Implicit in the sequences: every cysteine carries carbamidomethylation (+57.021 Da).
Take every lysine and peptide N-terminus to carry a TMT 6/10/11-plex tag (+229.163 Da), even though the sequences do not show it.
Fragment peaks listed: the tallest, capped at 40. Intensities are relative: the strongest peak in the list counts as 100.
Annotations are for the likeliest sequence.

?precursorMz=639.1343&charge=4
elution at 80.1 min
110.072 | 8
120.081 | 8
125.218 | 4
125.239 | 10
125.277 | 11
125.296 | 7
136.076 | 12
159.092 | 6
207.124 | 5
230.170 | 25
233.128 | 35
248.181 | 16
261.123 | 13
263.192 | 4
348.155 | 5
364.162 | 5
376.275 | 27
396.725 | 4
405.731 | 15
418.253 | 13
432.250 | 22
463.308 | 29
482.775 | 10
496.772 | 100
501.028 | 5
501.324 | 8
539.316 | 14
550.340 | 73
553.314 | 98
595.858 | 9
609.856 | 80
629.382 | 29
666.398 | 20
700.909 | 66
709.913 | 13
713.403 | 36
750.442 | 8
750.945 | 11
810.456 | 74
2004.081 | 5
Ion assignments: 110.072 imm. H | 136.076 imm. Y | 230.170 intact tag | 233.128 internal PY-CO | 261.123 internal PY | 348.155 internal PYS | 364.162 internal PHE | 376.275 y1 | 396.725 y5-H2O 2+ | 405.731 y5 2+ | 432.250 b6 2+ | 463.308 y2 | 496.772 b7 2+ | 501.324 b3 | 550.340 y3 | 553.314 b8 2+ | 609.856 b9 2+ | 629.382 b4 | 666.398 b10 2+ | 700.909 b11-H2O 2+ | 709.913 b11 2+ | 713.403 y4 | 750.442 b12-H2O 2+ | 750.945 b12-H2O 2+ iso1 | 810.456 y5
Top candidate: TAVQPHEILLSVLIPYSSK - confident
Formula: C113[13C]8H199N25[15N]2O32
Calculated monoisotopic mass: 2552.4984 Da
Mass error: +3.8 ppm
Share of listed intensity explained: 87%

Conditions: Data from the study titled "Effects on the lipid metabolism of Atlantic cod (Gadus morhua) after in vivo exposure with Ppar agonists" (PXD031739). The sample comes from Gadus morhua. Sample conditions: material: liver. Proteins were subjected to digestion with trypsin. Setup: Q Exactive, HCD.